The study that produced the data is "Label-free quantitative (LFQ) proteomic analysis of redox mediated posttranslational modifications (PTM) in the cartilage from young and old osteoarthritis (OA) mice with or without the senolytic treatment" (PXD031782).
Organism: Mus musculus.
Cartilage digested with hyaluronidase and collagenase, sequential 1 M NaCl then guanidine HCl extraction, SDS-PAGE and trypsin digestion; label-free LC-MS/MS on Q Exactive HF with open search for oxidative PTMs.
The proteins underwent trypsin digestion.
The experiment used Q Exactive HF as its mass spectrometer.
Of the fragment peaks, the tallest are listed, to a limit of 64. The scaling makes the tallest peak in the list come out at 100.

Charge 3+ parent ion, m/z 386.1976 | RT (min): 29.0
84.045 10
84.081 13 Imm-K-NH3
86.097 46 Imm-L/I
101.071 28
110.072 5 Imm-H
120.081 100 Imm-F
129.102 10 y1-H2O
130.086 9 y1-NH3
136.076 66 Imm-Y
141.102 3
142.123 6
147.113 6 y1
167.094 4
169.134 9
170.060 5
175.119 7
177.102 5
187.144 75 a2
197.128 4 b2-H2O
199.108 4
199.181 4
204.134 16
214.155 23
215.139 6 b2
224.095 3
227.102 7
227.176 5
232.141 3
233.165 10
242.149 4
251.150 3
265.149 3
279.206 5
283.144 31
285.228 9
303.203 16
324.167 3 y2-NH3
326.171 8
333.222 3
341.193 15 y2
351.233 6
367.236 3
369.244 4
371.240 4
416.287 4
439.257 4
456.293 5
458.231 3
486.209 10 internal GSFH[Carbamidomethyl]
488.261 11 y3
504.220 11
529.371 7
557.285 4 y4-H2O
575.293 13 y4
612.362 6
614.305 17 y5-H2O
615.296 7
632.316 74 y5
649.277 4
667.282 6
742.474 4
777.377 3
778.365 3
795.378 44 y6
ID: TLFYGSFH[Carbamidomethyl]K (medium, 75%)
Observed mass: 1155.571 Da